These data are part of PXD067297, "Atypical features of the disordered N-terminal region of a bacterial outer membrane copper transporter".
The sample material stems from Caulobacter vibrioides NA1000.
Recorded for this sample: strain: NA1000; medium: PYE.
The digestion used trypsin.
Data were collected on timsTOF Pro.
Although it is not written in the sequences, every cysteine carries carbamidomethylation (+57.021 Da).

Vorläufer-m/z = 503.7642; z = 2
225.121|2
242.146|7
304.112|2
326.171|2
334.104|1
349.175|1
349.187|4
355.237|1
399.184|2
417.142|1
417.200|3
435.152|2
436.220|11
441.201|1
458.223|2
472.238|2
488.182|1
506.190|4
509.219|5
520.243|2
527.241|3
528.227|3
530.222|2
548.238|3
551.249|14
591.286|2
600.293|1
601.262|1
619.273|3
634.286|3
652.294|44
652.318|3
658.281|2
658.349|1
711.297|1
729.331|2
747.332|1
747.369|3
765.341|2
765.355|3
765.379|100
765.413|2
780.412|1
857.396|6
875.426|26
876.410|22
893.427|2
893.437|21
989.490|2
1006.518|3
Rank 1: IQLTDSMAK
Certainty: 99%
Not ruled out: none
PTMs: none
Error: -2.6 ppm
Intensity explained: 80%
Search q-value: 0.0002
Protein: UTP--glucose-1-phosphate uridylyltransferase (CCNA_03752, A0A0H3CCD6)
Residues: 237-245
Species: Caulobacter vibrioides
Neutral mass: 1005.514 Da
Specificity: one end was not made by the enzyme
Residues whose order the peaks leave open: M7-K9
Peak assignments: y3 = 349.187 | y4 = 436.220 | y5 = 551.249 | y6 = 652.294 | y7 = 765.379 | y8 = 893.437 | b2 = 242.146 | b3 = 355.237 | b6 = 658.349 | y6-H2O = 634.286 | y7-H2O = 747.369 | y8-H2O = 875.426 | y8-NH3 = 876.410 | b2-NH3 = 225.121 | precursor = 1006.518 | int. TDS = 304.112 | int. DSM = 334.104 | int. LTDS = 417.200 | int. TDSM = 435.152 | int. QLTD = 458.223